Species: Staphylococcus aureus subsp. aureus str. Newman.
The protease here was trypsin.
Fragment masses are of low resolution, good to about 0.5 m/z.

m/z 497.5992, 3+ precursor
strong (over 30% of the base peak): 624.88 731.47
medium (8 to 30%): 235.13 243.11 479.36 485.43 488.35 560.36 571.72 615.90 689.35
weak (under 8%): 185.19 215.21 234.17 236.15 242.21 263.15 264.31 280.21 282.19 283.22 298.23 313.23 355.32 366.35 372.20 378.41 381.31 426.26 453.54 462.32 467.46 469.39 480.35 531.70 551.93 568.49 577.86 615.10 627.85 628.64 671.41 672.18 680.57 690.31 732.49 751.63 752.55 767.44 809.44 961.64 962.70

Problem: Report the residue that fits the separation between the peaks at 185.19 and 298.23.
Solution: The residue matching the gap of 113.04 is leucine or isoleucine (L/I), residue mass 113.08.

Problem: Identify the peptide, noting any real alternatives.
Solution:
  IEEGESQVHALLR[Label:13C(6)15N(4)] (confidence 0.99)

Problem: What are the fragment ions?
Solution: 185.19 is y1+, 243.11 is b2+, 280.21 is y2-H2O+, 298.23 is y2+, 372.20 is b3+, 467.46 is y8++, 560.36 is y10++, 615.90 is y11-H2O++, 624.88 is y11++, 689.35 is y12++